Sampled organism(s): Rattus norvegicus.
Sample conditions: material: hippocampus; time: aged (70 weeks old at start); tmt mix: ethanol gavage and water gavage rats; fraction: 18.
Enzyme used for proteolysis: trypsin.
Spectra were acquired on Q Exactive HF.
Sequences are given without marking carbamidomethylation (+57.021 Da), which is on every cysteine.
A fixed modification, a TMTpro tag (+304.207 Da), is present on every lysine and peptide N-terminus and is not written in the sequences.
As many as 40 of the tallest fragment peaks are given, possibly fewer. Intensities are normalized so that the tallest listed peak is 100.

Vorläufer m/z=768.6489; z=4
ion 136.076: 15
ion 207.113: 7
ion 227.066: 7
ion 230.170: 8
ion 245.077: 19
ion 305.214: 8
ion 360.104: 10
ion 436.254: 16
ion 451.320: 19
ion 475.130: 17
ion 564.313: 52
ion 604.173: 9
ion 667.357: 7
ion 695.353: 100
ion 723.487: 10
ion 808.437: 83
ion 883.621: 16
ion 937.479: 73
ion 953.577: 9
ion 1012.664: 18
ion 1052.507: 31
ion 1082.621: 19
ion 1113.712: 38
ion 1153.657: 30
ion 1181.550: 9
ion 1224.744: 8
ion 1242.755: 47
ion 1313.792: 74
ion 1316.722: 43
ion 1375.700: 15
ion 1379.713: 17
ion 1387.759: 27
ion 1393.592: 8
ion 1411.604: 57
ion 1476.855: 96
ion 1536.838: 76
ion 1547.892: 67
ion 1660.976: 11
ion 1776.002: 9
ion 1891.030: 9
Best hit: MQMLEDEDDLAYAETEKK
Match confidence: 0.99
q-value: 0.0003; Source protein: Cytoplasmic dynein 1 heavy chain 1 (Dync1h1, P38650); Taxon: Rattus norvegicus
Labelled peaks: y1 (451.32); y2 (883.62); y3 (1012.66); y4 (1113.71); y5 (1242.76); y6 (1313.79); y7 (1476.86); y8 (1547.89); y9 (1660.98); y10 (1776.00); y11 (1891.03); b1 (436.25); b2 (564.31); b3 (695.35); b4 (808.44); b5 (937.48); b6 (1052.51); b7 (1181.55); b9 (1411.60); y5-H2O (1224.74); b9-H2O (1393.59); a3 (667.36); internal ED-H2O (227.07); internal ED (245.08); internal DED (360.10); internal DEDD (475.13); imm. Y (136.08); tag ion (305.21)